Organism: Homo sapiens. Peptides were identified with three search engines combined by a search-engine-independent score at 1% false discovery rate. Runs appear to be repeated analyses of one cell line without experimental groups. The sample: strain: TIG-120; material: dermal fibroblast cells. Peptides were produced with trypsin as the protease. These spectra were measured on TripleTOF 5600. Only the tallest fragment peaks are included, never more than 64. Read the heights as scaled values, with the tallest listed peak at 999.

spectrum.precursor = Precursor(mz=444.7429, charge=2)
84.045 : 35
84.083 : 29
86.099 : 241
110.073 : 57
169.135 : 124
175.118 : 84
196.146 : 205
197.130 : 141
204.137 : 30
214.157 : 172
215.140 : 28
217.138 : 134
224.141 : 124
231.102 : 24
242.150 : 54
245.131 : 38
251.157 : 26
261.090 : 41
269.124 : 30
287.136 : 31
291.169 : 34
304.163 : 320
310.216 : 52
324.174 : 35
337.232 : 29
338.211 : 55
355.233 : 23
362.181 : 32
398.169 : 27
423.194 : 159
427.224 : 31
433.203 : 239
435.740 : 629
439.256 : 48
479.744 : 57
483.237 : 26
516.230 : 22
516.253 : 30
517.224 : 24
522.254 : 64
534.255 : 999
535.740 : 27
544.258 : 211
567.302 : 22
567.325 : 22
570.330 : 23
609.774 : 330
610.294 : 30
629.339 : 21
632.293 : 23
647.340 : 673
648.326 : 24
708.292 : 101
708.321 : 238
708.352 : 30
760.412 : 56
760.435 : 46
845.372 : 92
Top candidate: QLITEER (prob. 0.99)
PTMs: none | Formula: C37H65N11O14 | Monoisotopic mass: 887.4712 Da | Bonds covered: 6 of 6 | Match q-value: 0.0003 | Residues whose order the peaks leave open: none
What each peak is: 84.05 Imm-E-18 | 86.10 Imm-L/I | 175.12 y1 | 197.13 IT-18 internal | 214.16 a2 | 215.14 IT internal | 224.14 b2-18 | 242.15 b2 | 287.14 y2-17 | 304.16 y2 | 324.17 y5^2 | 338.21 b3-17 | 355.23 b3 | 433.20 y3 | 435.74 precursor-18^2 | 439.26 b4-17 | 517.22 y4-17 | 534.26 y4 | 567.33 b5-18 | 647.34 y5 | 760.41 y6